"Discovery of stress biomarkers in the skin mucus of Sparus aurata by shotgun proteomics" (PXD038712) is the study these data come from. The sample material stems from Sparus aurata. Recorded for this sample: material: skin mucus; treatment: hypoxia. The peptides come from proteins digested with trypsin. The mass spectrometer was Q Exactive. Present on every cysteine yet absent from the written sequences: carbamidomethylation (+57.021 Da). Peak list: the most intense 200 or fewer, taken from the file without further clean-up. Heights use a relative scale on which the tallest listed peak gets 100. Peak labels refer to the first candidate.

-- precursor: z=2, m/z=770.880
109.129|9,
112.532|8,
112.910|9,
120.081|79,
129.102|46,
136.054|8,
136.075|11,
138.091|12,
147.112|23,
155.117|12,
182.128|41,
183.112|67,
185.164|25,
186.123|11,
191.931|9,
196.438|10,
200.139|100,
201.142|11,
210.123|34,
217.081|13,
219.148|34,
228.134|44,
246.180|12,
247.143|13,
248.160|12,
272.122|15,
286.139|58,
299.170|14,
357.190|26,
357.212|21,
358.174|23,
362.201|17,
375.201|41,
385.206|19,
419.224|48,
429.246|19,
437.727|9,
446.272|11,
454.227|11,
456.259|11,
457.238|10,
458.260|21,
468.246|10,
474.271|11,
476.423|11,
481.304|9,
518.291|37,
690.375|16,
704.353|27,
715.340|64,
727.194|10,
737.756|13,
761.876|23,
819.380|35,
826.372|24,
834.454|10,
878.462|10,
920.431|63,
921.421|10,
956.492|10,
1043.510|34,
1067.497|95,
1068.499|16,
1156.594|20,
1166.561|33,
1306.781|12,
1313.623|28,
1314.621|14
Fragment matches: 147.112 = y1 +K; 248.160 = y2 +T; 362.201 = y3 +N; 419.224 = y4 +G; 518.291 = y5 +V; 704.353 = y7 +GE; 819.380 = y8 +D; 920.431 = y9 +T; 1067.497 = y10 +F; 1166.561 = y11 +V; 1313.623 = y12 +F; 228.134 = b2 +QV; 375.201 = b3 +F; 474.271 = b4 +V; 129.102 = y1-H2O; 210.123 = b2-H2O; 357.190 = b3-H2O; 358.174 = b3-NH3; 456.259 = b4-H2O; 457.238 = b4-NH3; 200.139 = a2; 446.272 = a4; 761.876 = parent-H2O^2; 217.081 = int(TD); 219.148 = int(VF-CO); 247.143 = int(VF); 286.139 = int(GEV); 120.081 = Imm-F; 201.142 = a2 M+1; 1068.499 = y10 M+1; 1314.621 = y12 M+1
Matches:
1. QVFVFTDGEVGNTK (90%)
Molecular formula: C69H105N17O23